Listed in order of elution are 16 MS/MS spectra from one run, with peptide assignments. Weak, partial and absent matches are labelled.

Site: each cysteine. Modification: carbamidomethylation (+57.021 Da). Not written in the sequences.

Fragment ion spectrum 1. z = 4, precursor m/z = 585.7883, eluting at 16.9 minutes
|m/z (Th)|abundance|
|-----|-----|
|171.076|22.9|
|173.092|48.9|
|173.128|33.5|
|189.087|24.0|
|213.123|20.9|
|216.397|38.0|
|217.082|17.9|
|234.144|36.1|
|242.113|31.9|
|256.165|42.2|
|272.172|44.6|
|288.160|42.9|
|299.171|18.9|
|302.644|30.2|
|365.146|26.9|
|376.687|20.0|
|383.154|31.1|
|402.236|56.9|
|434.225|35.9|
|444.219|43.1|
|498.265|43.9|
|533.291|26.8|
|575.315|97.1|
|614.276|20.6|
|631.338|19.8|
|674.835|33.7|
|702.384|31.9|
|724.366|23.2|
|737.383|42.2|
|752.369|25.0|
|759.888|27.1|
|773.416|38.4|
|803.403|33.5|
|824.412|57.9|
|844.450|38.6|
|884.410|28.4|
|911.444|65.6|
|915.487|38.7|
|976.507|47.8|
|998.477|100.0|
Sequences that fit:
1. QSTTVDTSAVDEKGESKPTTTR at M+2, probability 0.55
2. Q[Deamidated]STTVDTSAVDEKGESKPTTTR at M+1, probability 0.35
Fragment annotation for the leading candidate:
288.16 y5^2
575.32 y5
614.28 b6-H2O
674.84 y12^2
724.37 y13^2
759.89 y14^2
773.42 y7-NH3
803.40 y15^2
911.44 y17^2
976.51 y9

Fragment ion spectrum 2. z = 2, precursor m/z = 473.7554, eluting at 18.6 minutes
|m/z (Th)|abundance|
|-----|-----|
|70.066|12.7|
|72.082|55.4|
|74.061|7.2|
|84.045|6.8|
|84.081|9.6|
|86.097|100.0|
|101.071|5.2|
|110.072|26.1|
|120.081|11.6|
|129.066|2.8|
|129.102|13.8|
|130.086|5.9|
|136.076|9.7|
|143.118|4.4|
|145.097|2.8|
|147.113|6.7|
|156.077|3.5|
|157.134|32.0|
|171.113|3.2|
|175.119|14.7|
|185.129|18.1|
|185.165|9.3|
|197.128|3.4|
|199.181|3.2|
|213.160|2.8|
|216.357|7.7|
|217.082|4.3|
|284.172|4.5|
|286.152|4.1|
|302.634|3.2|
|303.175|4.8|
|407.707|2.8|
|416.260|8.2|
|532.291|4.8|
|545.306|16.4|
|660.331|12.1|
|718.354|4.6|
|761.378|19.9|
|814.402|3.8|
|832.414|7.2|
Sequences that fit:
1. LATDELQR at M+1, probability 0.99
Fragment annotation:
74.06 imm(T)
84.05 imm(E-H2O)
86.10 imm(L/I)
101.07 imm(Q)
157.13 a2
175.12 y1
185.13 b2
217.08 internal TD
286.15 y2-NH3
303.18 y2
407.71 y7-H2O^2
416.26 y3
545.31 y4
660.33 y5
761.38 y6
814.40 y7-H2O
832.41 y7

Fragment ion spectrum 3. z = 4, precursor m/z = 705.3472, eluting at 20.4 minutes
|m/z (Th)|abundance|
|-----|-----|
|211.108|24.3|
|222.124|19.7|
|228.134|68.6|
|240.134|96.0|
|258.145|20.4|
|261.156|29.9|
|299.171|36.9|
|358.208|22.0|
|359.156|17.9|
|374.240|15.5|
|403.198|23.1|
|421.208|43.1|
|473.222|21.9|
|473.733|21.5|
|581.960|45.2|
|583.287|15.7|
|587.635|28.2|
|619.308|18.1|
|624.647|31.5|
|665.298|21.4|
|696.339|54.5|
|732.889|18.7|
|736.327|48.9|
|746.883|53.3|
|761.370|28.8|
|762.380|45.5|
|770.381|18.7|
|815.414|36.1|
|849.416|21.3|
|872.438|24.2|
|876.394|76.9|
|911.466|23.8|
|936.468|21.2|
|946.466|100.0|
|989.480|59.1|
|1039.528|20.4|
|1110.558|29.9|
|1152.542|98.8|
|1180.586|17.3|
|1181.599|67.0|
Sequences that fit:
1. SKRPDADNANRPGLHNQPLAEEMTR at M+1, probability 0.70
2. SKRPDADNANRPGLHNQ[Deamidated]PLAEEMTR, probability 0.15
3. none of these, probability 0.15
Fragment annotation for the leading candidate:
473.73 y8^2
581.96 b16^3
624.65 b17^3
665.30 y5
736.33 y6
746.88 b14^2
770.38 b7
815.41 b15^2
849.42 y7
872.44 b16^2
936.47 b17^2
946.47 y8

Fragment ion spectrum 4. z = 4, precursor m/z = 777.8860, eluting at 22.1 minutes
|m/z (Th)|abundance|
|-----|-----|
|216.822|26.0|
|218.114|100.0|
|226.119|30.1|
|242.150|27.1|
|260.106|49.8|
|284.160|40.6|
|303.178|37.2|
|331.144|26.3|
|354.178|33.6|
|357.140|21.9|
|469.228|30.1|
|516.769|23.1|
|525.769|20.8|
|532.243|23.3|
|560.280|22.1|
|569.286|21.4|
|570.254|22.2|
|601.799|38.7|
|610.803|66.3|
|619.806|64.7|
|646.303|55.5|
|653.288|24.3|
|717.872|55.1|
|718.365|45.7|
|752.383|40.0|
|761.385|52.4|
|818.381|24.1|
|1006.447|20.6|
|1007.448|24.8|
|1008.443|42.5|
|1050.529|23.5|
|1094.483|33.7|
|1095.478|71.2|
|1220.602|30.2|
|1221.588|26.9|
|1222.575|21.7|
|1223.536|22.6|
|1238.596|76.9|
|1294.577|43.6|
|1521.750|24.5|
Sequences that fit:
1. KAAEAQNHSLSTPVSPSGDTKPQQSETIQA at M+1, probability 0.55
2. none of these, probability 0.45
Fragment annotation:
218.11 y2
226.12 internal PQ
242.15 internal IQ
284.16 internal PVS
354.18 internal PQQ
357.14 internal PSGD
469.23 b9^2
516.77 b10-H2O^2
525.77 b10^2
560.28 b11-H2O^2
569.29 b11^2
570.25 internal PQQSE
610.80 b12-H2O^2
619.81 b12^2
717.87 b14^2
752.38 b15-H2O^2
761.39 b15^2
1050.53 b10
1220.60 b12-H2O
1221.59 b12-NH3
1238.60 b12
1521.75 b15

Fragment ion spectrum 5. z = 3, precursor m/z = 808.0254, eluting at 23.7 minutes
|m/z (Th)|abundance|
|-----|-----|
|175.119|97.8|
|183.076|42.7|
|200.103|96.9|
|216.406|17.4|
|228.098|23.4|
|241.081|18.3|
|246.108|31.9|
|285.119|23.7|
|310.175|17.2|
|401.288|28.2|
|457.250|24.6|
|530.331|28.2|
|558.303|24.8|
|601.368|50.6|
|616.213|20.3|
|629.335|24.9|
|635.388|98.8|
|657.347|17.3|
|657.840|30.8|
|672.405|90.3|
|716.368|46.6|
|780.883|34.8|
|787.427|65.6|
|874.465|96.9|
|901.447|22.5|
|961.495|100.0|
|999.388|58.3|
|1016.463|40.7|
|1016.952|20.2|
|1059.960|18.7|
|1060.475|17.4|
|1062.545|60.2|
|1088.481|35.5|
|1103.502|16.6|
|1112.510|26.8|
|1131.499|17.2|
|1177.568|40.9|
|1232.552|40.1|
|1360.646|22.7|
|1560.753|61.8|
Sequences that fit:
1. SGTGSSCSHPSAQDTSSDAAELIR at M+1, probability 0.99
Fragment annotation:
175.12 y1
200.10 internal AQ
228.10 b3-H2O
246.11 b3
285.12 b4-H2O
401.29 y3
530.33 y4
601.37 y5
672.41 y6
780.88 y15^2
787.43 y7
874.47 y8
961.50 y9
1016.46 y19^2
1062.55 y10
1088.48 y21^2
1177.57 y11
1560.75 y15

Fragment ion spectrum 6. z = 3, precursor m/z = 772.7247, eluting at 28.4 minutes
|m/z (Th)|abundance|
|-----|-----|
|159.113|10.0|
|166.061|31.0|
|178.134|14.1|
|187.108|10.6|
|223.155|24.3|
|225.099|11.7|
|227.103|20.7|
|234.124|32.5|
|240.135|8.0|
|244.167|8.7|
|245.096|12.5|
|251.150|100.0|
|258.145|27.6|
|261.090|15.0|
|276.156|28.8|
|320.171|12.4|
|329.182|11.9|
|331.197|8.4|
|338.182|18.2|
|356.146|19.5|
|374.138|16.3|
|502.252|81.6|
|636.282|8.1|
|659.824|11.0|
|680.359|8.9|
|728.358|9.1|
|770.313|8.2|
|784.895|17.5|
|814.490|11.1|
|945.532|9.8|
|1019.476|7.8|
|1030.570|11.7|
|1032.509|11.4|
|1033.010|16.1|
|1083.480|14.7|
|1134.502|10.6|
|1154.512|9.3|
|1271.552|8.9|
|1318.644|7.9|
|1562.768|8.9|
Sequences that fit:
1. LHSIQLLTHHDSADMLPEEK at M+2, probability 0.90
Fragment annotation:
223.16 a2
225.10 internal HS
227.10 internal PE
251.15 b2
258.15 y2-H2O
276.16 y2
320.17 b3-H2O
329.18 internal SIQ
338.18 b3
356.15 internal PEE
502.25 y4
636.28 y11^2
728.36 y6-H2O
784.90 b14^2
1019.48 y9
1032.51 y18^2
1033.01 y18^2 isotope
1134.50 y10
1271.55 y11

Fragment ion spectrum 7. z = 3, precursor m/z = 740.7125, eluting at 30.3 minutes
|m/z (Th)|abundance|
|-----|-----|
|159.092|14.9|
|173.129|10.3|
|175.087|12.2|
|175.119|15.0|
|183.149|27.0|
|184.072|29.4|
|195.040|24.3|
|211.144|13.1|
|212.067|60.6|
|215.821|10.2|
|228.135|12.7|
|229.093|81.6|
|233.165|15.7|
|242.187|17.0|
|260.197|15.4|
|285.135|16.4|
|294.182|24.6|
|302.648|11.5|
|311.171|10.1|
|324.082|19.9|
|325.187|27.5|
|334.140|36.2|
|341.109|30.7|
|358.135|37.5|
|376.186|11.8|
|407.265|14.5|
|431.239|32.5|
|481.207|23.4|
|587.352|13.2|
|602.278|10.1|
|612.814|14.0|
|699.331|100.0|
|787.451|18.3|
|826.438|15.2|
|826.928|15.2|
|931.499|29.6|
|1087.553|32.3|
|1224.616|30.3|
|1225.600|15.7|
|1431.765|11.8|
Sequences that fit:
1. NNEPINLTVHGQDGSVIHFK at M+1, probability 0.90
Fragment annotation:
183.15 internal PI-CO
211.14 internal PI
212.07 b2-NH3
228.14 internal IN
229.09 b2
285.14 internal HF
294.18 y2
325.19 internal PIN
341.11 b3-NH3
358.14 b3
431.24 y3
612.81 y11^2
787.45 y7
826.44 y15^2
931.50 y17^2
1087.55 y10
1224.62 y11

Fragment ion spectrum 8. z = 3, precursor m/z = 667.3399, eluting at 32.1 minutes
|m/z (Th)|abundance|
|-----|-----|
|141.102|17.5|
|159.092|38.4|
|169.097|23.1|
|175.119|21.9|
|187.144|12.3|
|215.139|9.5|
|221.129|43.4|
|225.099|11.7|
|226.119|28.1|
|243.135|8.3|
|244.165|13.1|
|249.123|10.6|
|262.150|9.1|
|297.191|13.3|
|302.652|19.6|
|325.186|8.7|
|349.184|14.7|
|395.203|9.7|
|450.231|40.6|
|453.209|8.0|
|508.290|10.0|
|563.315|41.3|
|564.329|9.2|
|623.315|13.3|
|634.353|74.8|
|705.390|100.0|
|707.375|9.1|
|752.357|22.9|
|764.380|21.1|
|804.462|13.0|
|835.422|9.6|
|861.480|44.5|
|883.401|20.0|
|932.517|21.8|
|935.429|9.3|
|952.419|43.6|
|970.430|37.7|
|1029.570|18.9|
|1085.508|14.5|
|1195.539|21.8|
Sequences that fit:
1. AVSHLDEMSPAGVAALTSSR at M+1, probability 0.99
Fragment annotation:
141.10 internal PA-CO
169.10 internal PA
175.12 y1
187.14 internal LT-CO
215.14 internal LT
225.10 internal SH
226.12 internal PAG
262.15 y2
325.19 internal PAGV
349.18 y3
395.20 b4
450.23 y4
453.21 internal SHLD
508.29 b5
563.32 y5
623.32 b6
634.35 y6
705.39 y7
752.36 b7
804.46 y8
861.48 y9
883.40 b8
932.52 y10
952.42 b9-H2O
970.43 b9
1029.57 y11
1195.54 b12

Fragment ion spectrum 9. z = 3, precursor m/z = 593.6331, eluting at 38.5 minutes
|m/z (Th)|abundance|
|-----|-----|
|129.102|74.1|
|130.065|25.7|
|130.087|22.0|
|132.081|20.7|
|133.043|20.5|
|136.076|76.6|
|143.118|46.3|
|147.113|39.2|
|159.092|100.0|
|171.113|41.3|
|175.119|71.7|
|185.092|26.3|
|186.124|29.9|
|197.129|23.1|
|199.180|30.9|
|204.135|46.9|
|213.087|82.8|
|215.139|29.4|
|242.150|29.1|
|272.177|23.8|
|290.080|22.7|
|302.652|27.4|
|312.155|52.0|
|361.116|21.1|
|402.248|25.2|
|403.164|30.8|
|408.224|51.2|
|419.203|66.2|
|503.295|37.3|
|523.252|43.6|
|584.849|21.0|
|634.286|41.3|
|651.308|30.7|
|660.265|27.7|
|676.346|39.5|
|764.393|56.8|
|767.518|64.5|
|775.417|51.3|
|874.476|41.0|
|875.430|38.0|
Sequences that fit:
1. VAEACELLQLQDGFGK at M+1, probability 0.99
Fragment annotation:
129.10 y1-H2O
130.09 y1-NH3
133.04 imm(C(cam))
143.12 a2
147.11 y1
171.11 b2
186.12 y2-H2O
204.14 y2
361.12 internal EAC
403.16 internal CEL
408.22 y4
523.25 y5
634.29 y6-NH3
651.31 y6
660.27 b6
764.39 y7
875.43 y8-NH3

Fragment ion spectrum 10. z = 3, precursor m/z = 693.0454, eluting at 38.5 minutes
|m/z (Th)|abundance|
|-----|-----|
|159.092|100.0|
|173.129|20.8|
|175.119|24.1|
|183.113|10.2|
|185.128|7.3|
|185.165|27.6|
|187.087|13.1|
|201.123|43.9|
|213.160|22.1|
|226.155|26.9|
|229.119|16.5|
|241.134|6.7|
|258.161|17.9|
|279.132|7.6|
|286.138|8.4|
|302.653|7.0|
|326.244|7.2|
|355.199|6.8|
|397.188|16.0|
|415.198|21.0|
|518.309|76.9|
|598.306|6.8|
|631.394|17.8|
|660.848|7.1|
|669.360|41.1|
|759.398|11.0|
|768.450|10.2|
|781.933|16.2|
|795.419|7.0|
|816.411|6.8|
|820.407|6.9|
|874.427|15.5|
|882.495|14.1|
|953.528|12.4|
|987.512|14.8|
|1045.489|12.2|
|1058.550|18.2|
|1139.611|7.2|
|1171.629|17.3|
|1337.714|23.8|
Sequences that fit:
1. EVWVPKPTWANHIPVFR at M+1, probability 0.99
Fragment annotation:
159.09 imm(W)
175.12 y1
201.12 a2
226.16 internal PK
229.12 b2
397.19 b3-H2O
415.20 b3
518.31 y4
631.39 y5
660.85 y11-NH3^2
669.36 y11^2
768.45 y6
781.93 y13^2
882.50 y7
953.53 y8
1139.61 y9
1337.71 y11

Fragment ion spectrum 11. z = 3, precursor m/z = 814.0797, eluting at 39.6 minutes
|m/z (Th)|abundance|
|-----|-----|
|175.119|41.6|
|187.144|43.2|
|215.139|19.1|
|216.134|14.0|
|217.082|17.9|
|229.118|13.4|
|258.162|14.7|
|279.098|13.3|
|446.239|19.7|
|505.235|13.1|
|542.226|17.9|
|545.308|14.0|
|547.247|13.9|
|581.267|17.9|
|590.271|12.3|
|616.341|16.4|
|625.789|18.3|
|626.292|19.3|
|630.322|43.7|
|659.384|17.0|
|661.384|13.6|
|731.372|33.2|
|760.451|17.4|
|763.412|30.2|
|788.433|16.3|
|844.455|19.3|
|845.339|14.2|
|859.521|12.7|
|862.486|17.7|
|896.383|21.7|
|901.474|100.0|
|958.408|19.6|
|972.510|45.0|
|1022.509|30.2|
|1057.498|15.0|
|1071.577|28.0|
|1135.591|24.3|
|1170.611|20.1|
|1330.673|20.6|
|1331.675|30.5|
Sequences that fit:
1. QPSELGVQYPAVLVLTSDHDDR at M+1, probability 0.60
2. none of these, probability 0.40
Fragment annotation:
175.12 y1
542.23 y4
845.34 y7
958.41 y8
1057.50 y9

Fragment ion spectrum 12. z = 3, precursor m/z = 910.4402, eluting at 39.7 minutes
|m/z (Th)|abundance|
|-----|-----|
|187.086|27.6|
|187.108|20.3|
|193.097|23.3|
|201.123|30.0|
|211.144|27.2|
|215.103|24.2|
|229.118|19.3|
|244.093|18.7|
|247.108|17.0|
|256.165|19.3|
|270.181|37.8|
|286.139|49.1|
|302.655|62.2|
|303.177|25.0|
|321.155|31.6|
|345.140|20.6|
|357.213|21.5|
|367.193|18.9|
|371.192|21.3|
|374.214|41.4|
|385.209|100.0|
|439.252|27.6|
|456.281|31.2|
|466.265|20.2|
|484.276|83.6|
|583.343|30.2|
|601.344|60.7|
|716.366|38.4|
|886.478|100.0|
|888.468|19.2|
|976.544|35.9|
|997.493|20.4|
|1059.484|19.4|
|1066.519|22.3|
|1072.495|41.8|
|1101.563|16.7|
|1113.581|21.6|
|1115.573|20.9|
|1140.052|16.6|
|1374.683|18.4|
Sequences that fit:
1. GAGYTFGQDISEQFNHSNSLSLISR at M+1, probability 0.60
2. none of these, probability 0.40
Fragment annotation:
976.54 y9
1066.52 y19^2
1113.58 y10
1140.05 y20^2

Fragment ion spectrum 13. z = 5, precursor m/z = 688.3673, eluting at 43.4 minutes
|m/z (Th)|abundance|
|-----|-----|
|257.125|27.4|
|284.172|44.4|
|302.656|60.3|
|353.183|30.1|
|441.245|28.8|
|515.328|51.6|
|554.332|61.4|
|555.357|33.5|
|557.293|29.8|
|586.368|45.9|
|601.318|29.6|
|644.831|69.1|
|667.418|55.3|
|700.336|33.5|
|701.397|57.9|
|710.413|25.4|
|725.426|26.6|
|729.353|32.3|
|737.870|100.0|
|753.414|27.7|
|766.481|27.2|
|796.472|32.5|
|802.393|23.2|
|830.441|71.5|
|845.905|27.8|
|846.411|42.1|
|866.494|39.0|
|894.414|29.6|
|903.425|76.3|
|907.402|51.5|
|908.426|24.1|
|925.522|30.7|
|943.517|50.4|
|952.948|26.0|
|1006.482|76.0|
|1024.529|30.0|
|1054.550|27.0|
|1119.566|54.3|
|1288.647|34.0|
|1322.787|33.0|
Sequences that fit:
1. ALQQLLVEGKIEPIVDSEWSFEEAKEALHK at M+1, probability 0.99
Fragment annotation:
257.13 internal QQ
284.17 y2
441.25 b4
554.33 b5
601.32 y10^2
644.83 y11^2
667.42 b6
701.40 b13-H2O^2
710.41 b13^2
725.43 y6
729.35 y12-NH3^2
737.87 y12^2
766.48 b7
796.47 y7
802.39 y13^2
845.91 y14^2
846.41 y14^2 isotope
894.41 y15-H2O^2
903.43 y15^2
925.52 y8
952.95 y16^2
1054.55 y9
1288.65 y11
1322.79 b12

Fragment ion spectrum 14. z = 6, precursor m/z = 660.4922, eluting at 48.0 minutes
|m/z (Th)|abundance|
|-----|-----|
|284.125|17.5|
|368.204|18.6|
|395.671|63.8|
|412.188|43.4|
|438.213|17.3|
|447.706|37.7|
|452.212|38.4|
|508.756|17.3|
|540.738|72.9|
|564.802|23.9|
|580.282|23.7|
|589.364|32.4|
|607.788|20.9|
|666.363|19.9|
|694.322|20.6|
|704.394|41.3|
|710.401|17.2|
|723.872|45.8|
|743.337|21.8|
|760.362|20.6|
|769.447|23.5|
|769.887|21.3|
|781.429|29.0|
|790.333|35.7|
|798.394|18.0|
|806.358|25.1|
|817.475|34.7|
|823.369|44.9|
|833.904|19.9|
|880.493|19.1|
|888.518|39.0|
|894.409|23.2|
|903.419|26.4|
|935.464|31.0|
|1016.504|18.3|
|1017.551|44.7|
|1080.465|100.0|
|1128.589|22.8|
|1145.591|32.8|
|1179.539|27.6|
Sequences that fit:
1. NPRPDNEAADVPPEVDHDILESVDSVQEAIDSLNKK at M+2, probability 0.90
Fragment annotation:
368.20 b3
412.19 b7^2
447.71 b8^2
540.74 b10^2
564.80 y10-NH3^2
580.28 b5
589.36 y5
666.36 y12^2
694.32 b6
704.39 y6
723.87 y13^2
743.34 b14-NH3^2
817.48 y7
823.37 b7
888.52 y8
894.41 b8
1017.55 y9
1080.47 b10
1128.59 y10-NH3
1179.54 b11

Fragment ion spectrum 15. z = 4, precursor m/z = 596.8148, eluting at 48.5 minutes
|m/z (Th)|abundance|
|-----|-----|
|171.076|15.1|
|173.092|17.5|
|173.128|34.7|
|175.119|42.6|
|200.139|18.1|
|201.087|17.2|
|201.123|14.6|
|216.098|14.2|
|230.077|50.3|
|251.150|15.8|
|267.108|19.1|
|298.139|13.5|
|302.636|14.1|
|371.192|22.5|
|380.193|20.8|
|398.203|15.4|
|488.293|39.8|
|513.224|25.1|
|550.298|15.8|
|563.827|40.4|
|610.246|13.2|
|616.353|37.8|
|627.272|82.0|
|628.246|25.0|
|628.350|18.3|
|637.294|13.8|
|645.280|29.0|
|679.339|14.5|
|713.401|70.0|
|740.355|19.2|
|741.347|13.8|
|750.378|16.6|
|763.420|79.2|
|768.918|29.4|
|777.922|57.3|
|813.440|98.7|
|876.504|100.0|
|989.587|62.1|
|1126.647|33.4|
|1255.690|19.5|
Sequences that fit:
1. QSTVDNIAEGIEHLLFQGQKR at M+1, probability 0.99
Fragment annotation:
173.09 internal AE-CO
173.13 internal TV-CO
175.12 y1
201.09 internal AE
201.12 internal TV
216.10 b2
230.08 internal DN
251.15 internal HL
267.11 internal EH
371.19 internal IAEG
380.19 internal IEH
398.20 b4-H2O
488.29 y4
513.22 b5-H2O
563.83 y9^2
616.35 y5
627.27 b6-H2O
628.35 y10^2
645.28 b6
713.40 y12^2
740.36 b7-H2O
741.35 b7-NH3
763.42 y6
768.92 y13-H2O^2
777.92 y13^2
813.44 y14^2
876.50 y7
989.59 y8
1126.65 y9
1255.69 y10

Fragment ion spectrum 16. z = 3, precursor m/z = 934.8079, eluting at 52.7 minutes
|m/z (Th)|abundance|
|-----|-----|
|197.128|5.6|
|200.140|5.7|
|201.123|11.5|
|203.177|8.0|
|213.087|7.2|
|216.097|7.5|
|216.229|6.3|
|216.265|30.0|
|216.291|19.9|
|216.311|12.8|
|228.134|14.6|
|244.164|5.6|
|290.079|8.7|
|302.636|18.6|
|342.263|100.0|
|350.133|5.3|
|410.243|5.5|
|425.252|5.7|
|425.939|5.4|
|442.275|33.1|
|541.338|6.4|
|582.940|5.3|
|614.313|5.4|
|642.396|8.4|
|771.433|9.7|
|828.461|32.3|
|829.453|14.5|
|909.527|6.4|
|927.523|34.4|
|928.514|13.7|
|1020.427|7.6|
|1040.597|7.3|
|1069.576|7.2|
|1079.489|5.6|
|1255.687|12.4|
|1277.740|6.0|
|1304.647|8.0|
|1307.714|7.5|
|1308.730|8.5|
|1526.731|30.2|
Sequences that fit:
1. YDANAEQEVVQWISQIVGETVPLGR at M+1, probability 0.90
Fragment annotation:
350.13 b3
425.25 y4-NH3
442.28 y4
541.34 y5
642.40 y6
771.43 y7
828.46 y8
909.53 y9-H2O
927.52 y9
1020.43 b9
1040.60 y10
1069.58 y19^2
1255.69 y12

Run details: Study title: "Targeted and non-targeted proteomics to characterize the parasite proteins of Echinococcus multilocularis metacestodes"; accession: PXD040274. Sample from Echinococcus multilocularis. Conditions of this sample: material: metacestode vesicle tissue; method: nanoLC C18, Q Exactive, data-dependent label-free. The peptides result from digestion with trypsin. For these spectra the fragmentation method was HCD.